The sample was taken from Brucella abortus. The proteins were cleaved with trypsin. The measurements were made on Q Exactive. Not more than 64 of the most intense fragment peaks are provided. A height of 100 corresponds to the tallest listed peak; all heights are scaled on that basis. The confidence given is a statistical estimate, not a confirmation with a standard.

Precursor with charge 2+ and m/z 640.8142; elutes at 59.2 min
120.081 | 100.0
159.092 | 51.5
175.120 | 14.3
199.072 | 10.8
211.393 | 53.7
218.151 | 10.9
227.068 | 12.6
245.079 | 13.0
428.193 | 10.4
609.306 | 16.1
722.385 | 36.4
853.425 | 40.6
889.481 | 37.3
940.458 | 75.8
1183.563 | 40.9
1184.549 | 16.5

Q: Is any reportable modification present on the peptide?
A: No modification to report.

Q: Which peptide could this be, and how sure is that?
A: PGWSMLTMTTR
How sure: 99%
Alternatives: none found

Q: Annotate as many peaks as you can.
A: 175.120 -> y(1) +R | 609.306 -> y(5) | 722.385 -> y(6) +L | 853.425 -> y(7) +M | 940.458 -> y(8) +S | 1183.563 -> y(10) +GW | 428.193 -> b(4) | 159.092 -> Imm-W

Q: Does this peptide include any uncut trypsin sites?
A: None.

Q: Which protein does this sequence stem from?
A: MaoC-related protein (BruAb1_1528, Q57BX8), residues 124 to 134.